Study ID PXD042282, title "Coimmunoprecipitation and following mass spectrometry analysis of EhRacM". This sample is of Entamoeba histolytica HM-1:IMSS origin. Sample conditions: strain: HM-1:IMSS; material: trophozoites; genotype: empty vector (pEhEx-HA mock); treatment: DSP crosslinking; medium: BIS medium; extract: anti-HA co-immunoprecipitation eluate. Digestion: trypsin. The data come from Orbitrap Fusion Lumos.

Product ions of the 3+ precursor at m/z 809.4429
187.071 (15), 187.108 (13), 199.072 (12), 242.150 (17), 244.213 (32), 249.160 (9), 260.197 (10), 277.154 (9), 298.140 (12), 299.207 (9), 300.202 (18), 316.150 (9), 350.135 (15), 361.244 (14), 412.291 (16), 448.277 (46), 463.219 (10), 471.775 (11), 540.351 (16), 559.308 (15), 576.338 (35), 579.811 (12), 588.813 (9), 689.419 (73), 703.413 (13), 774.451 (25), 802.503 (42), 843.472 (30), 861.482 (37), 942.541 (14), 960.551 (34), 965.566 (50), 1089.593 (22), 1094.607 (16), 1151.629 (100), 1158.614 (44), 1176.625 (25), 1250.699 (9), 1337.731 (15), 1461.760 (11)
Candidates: {"KAVIQYASVESVGEYLLQSTLK": "99%"}
Formula: C110H180N26O35 | Observed mass: 2425.307 Da | Order taken from the database: K1-V3, L21-K22
Assigned peaks:
187.071 → int(GE)
187.108 → int(SV)
242.150 → int(IQ)
249.160 → int(YL-CO)
260.197 → y2
277.154 → int(YL)
298.140 → int(SVE-H2O)
299.207 → b3
316.150 → int(SVE)
350.135 → int(GEY)
361.244 → y3
412.291 → b4
448.277 → y4
463.219 → int(GEYL)
471.775 → b9-H2O++
540.351 → b5
559.308 → y5-NH3
576.338 → y5
579.811 → b11-H2O++
588.813 → b11++
689.419 → y6
703.413 → b6
774.451 → b7
802.503 → y7
843.472 → b8-H2O
861.482 → b8
942.541 → b9-H2O
960.551 → b9
965.566 → y8
1089.593 → b10
1094.607 → y9
1151.629 → y10
1158.614 → b11-H2O
1176.625 → b11
1250.699 → y11
1337.731 → y12
1461.760 → b14